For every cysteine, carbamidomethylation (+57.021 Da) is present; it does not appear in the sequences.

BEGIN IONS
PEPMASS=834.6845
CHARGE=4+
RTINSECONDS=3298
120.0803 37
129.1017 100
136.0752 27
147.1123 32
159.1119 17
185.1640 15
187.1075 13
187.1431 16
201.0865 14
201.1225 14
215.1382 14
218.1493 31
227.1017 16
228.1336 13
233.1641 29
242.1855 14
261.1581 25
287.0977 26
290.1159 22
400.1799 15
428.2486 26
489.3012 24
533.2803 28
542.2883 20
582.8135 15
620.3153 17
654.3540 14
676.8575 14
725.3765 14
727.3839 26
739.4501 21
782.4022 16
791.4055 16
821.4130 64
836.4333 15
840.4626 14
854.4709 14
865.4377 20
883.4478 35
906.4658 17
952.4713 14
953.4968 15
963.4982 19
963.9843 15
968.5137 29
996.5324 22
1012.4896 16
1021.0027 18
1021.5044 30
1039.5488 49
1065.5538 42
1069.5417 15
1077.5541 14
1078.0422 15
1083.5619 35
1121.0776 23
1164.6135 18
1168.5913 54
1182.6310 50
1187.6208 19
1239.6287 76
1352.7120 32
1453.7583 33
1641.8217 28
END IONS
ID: IKADPEAGTLSVIDNGIGMTLAEANDHLGTIAK - near certain, 99%
PTMs: none | Calculated mass: 3334.7079 Da | Matched intensity: 80% | Cleavages seen: 23 of 32 | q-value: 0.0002 | Neutral mass: 3334.709 Da
Peak labels: y1 (147.1123) | y2 (218.1493) | y5 (489.3012) | y7 (739.4501) | y8 (854.4709) | y9 (968.5137) | y10 (1039.5488) | y11 (1168.5913) | y12 (1239.6287) | y12++ (620.3153) | y13 (1352.7120) | y13++ (676.8575) | y14 (1453.7583) | y14++ (727.3839) | y16 (1641.8217) | y16++ (821.4130) | y18++ (906.4658) | y20++ (1021.0027) | b2 (242.1855) | b4 (428.2486) | b7 (725.3765) | b8 (782.4022) | b9 (883.4478) | b10 (996.5324) | b11 (1083.5619) | b11++ (542.2883) | b12 (1182.6310) | b16++ (791.4055) | y1-H2O (129.1017) | y2-NH3 (201.1225) | y20-NH3++ (1012.4896) | b9-H2O (865.4377) | b11-H2O (1065.5538) | b11-H2O++ (533.2803) | b12-H2O (1164.6135) | b12-H2O++ (582.8135) | int(SV-CO) (159.1119) | int(SV) (187.1075) | int(TL-CO) (187.1431) | int(EA) (201.0865) | int(TL) (215.1382) | int(PE) (227.1017) | int(GIG) (228.1336) | int(DNG) (287.0977) | int(GMT) (290.1159) | int(IDNG) (400.1799) | y20++ M+1 (1021.5044)

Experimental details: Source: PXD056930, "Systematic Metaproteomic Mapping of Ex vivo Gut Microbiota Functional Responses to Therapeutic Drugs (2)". Experimental condition: organism: human gut metagenome; material: feces (ex vivo cultured gut microbiota). Digestion was done with trypsin. Data were collected with HCD fragmentation on Orbitrap Exploris 480.